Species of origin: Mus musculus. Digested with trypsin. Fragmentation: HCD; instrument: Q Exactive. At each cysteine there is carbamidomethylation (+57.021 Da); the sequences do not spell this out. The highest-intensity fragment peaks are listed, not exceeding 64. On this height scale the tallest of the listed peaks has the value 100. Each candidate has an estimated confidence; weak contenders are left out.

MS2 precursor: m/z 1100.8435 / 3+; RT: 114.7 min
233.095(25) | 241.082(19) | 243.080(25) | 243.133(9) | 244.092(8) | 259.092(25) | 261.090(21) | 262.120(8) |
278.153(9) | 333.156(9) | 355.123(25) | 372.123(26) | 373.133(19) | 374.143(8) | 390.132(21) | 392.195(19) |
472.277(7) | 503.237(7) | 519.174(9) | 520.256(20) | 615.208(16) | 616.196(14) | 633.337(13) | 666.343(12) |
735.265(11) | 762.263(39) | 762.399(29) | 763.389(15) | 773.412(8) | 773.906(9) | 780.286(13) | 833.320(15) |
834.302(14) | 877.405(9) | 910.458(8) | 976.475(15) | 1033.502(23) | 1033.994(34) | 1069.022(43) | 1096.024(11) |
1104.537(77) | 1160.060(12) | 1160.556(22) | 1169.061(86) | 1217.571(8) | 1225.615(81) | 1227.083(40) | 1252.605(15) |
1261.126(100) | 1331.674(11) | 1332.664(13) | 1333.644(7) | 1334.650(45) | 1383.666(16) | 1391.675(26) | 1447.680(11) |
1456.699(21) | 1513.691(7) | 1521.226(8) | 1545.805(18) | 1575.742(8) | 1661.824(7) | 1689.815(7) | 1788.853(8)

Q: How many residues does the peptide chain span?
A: 28 residues.

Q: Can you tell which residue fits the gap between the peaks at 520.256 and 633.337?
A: Difference 113.081, in line with leucine or isoleucine (L/I) (residue mass 113.084).

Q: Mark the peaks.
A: 233.095: a(2), 241.082: int(EE-18), 243.080: b(2)-18, 243.133: int(LE), 244.092: int(EN), 259.092: int(EE), 261.090: b(2), 262.120: int(NF), 278.153: y(2), 333.156: int(NFA), 355.123: int(EEN-18), 372.123: b(3)-18, 373.133: int(EEN), 390.132: b(3), 392.195: y(3), 503.237: y(8)(2+), 519.174: b(4), 520.256: y(4), 615.208: b(5)-18, 616.196: b(5)-17, 633.337: y(5), 666.343: y(11)(2+), 773.412: y(13)(2+), 780.286: b(6), 833.320: b(7)-18, 834.302: b(7)-17, 877.405: y(7), 976.475: y(16)(2+), 1033.502: y(17)(2+), 1069.022: y(18)(2+), 1096.024: y(19)-17(2+), 1104.537: y(19)(2+), 1160.060: y(20)-18(2+), 1160.556: y(20)-17(2+), 1169.061: y(20)(2+), 1225.615: y(21)(2+), 1252.605: y(22)-17(2+), 1261.126: y(22)(2+), 1331.674: y(11), 1334.650: y(23)(2+), 1391.675: y(24)(2+), 1447.680: y(25)-17(2+), 1545.805: y(13)

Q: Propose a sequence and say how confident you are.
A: EMEENFALEAANYQDTIGRLQDEIQNMK (99%)

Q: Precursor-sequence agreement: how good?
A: Calc. m/z 1100.8431, error +0.4 ppm.

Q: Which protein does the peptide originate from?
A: Vimentin (Vim, P20152), residues 346 to 373.

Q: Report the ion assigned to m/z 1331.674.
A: That's y(11) at m/z 1331.674, in other words the last 11 residues (GRLQDEIQNMK), charge 1+.

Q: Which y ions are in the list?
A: y2, y3, y4, y5, y7, y8, y11, y13, y16, y17, y18, y19, y20, y21, y22, y23 and y24.